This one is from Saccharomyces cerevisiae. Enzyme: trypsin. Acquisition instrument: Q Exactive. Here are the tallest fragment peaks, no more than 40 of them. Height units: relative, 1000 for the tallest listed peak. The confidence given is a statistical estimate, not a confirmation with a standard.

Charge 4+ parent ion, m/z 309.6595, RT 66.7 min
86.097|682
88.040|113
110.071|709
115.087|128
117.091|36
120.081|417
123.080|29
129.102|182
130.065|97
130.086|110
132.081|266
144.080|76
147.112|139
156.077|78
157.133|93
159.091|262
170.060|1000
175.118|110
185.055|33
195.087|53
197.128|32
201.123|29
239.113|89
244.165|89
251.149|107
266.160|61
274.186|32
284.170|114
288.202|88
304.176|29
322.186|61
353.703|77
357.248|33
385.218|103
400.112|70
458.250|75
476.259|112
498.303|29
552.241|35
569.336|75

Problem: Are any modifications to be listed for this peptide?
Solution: No, none.

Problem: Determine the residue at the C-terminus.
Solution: Lysine, written K.

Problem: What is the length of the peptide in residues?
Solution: Peptide length = 10 residues.

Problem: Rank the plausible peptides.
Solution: WDDLHALTHK
Conf.: confident, 99%

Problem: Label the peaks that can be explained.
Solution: y1+ = 147.112; y2+ = 284.170; y3+ = 385.218; y4+ = 498.303; y5+ = 569.336; y6++ = 353.703; y1-H2O+ = 129.102; y1-NH3+ = 130.086; y2-H2O+ = 266.160; internal LHA = 322.186; L/I immonium = 86.097; D immonium = 88.040; H immonium = 110.071; W immonium = 159.091